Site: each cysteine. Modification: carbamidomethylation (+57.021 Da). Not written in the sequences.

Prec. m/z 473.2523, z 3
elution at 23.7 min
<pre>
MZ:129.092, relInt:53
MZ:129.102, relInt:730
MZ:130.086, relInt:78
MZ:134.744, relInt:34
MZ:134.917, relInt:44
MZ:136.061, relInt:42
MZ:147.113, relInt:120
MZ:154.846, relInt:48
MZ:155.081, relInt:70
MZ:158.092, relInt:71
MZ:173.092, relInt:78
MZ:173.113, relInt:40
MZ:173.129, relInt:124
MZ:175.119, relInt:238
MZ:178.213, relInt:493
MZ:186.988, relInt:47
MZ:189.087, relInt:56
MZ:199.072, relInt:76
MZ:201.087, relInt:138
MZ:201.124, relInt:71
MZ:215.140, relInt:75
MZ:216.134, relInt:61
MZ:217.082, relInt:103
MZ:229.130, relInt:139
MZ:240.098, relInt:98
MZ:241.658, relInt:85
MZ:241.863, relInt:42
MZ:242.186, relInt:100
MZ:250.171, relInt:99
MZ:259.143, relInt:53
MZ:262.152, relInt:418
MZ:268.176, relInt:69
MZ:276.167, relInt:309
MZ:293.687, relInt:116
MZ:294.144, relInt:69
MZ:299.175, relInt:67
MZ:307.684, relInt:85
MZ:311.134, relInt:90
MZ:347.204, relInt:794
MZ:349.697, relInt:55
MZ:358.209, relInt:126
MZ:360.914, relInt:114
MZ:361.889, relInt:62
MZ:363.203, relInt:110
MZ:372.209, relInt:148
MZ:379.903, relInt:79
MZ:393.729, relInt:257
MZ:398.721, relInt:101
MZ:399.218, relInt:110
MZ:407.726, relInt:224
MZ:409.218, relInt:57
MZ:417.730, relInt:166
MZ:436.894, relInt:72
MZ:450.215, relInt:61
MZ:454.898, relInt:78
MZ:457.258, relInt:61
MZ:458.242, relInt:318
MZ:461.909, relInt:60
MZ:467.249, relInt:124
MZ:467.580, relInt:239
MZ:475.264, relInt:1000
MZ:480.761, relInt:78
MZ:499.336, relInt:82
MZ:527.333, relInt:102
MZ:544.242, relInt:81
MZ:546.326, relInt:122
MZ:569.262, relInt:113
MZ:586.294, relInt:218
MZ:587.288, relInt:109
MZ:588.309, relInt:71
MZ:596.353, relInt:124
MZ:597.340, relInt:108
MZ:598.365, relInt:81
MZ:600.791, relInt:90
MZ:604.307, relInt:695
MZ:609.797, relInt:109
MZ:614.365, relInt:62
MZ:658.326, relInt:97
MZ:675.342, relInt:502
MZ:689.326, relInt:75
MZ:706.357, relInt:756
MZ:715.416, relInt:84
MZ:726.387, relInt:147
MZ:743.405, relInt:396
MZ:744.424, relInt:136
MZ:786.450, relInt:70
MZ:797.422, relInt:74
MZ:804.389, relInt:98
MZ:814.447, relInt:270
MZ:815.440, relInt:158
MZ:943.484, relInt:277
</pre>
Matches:
  KRELSEAEQATR (0.99)
Mods: none; Explained intensity: 59%; Backbone bonds with an ion: 8 of 11; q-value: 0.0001; Precursor neutral mass: 1416.735 Da
Ion assignments: 155.081: int. AT-18 | 158.092: y1-17 | 173.092: int. AT | 173.129: int. LS-28 | 175.119: y1 | 189.087: int. SE-28 | 199.072: int. SE-18 | 201.087: int. EA | 201.124: int. LS | 217.082: int. SE | 229.130: y4-18^2 | 259.143: y2-17 | 268.176: b2-17 | 276.167: y2 | 294.144: y5-17^2 | 299.175: b5-17^2 | 307.684: b5^2 | 347.204: y3 | 363.203: b6-18^2 | 372.209: b6^2 | 398.721: b7-18^2 | 399.218: b7-17^2 | 407.726: b7^2 | 457.258: y4-18 | 458.242: y4-17 | 467.249: p-18^3 | 467.580: p-17^3 | 475.264: y4 | 499.336: a4 | 527.333: b4 | 586.294: y5-18 | 587.288: y5-17 | 596.353: b5-18 | 597.340: b5-17 | 604.307: y5 | 614.365: b5 | 658.326: y6-17 | 675.342: y6 | 715.416: a6 | 726.387: b6-17 | 743.405: b6 | 786.450: a7 | 797.422: b7-17 | 804.389: y7 | 814.447: b7 | 943.484: b8

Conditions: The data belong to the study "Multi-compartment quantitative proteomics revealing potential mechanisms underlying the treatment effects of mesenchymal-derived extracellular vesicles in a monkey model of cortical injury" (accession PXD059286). This one is from Macaca mulatta. Peptides were produced with trypsin as the protease. Spectra from Orbitrap Fusion Lumos, fragmentation method HCD.